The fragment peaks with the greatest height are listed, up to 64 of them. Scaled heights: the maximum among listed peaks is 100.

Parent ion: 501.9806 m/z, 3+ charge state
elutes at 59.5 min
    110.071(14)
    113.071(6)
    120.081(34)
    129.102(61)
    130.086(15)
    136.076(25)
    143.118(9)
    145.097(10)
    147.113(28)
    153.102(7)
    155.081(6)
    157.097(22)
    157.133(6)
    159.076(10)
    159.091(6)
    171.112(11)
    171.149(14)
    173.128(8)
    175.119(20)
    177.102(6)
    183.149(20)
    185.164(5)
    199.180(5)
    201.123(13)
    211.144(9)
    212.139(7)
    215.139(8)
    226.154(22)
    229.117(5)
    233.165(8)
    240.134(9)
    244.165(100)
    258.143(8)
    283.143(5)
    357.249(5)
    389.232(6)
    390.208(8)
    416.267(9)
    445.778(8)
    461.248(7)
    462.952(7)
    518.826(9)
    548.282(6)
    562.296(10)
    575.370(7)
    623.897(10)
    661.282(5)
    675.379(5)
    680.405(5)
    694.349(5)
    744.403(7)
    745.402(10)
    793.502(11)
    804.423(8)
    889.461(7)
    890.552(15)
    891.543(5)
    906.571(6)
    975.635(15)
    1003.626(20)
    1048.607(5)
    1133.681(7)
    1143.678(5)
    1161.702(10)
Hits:
1. VGTPLAERPLIIPK, almost certain
Formula: C70H122N18O18
Error: +1.0 ppm
Matched intensity: 39%
Bonds covered: 7 of 13
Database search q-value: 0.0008
Protein: Pyruvate kinase (PANT1444_LOCUS11186, A0A7S0ENP3)
Neutral mass: 1502.920 Da
Annotation: 244.17 -> y2+; 129.10 -> a2+; 147.11 -> y1+; 226.15 -> y2-H2O+; 157.10 -> b2+; 130.09 -> y1-NH3+; 623.90 -> y11++; 518.83 -> y9++; 240.13 -> b3-H2O+; 416.27 -> y11+++; 258.14 -> b3+; 575.37 -> y10++; 357.25 -> y3+

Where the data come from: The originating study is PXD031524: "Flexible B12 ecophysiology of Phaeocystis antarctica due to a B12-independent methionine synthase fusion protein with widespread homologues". The sample comes from Phaeocystis antarctica. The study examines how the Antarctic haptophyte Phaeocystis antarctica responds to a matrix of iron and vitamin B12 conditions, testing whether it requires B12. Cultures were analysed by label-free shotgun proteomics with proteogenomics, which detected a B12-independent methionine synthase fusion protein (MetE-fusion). Tryptic digests of culture proteins; trap and C18 reverse-phase nano-LC (140 min gradient) on a Q Exactive Orbitrap, data-dependent top-10 MS2, label-free. Cleaved with trypsin. Acquisition was done on Q Exactive.